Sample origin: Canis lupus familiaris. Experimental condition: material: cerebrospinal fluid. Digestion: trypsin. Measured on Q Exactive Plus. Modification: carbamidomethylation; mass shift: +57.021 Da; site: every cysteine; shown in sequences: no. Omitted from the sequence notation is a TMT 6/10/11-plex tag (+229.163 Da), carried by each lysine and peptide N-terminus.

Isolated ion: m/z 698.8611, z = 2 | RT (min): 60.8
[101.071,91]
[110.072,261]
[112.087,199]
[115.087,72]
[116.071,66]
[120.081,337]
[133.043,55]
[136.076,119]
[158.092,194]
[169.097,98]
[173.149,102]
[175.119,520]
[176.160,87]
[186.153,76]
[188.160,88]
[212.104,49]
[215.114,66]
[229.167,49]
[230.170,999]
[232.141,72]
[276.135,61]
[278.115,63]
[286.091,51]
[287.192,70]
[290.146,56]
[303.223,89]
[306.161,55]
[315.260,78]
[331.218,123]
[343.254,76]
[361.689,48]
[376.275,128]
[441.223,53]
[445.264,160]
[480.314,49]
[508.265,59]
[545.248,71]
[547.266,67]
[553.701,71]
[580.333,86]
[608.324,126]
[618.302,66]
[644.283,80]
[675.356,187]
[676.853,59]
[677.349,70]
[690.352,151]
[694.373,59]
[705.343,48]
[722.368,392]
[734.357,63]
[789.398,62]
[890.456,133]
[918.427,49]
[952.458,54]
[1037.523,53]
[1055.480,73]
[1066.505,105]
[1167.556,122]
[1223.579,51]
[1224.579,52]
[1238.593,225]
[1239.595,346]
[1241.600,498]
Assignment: TNYNPAFQGR (prob. 99%)
Modifications: only the fixed ones; Chemical formula: C59[13C]4H94N17[15N]O18; Theoretical neutral mass: 1395.7098 Da; Error: -1.5 ppm; Share of listed intensity explained: 54%; Cleavages seen: 8 of 9; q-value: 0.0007; Neutral mass: 1395.708 Da; Specificity: one end was not made by the enzyme
Assignments: 101.071 [immonium Q] | 112.087 [immonium R-NH3] | 120.081 [immonium F] | 136.076 [immonium Y] | 158.092 [y1-NH3] | 175.119 [y1] | 215.114 [y2-NH3] | 230.170 [tag ion] | 232.141 [y2] | 303.223 [a1] | 331.218 [b1] | 445.264 [b2] | 580.333 [a3] | 608.324 [b3] | 675.356 [y6] | 690.352 [precursor-NH3(2+)] | 694.373 [a4] | 705.343 [b4-NH3] | 722.368 [b4] | 789.398 [y7] | 890.456 [b6] | 952.458 [y8] | 1037.523 [b7] | 1066.505 [y9]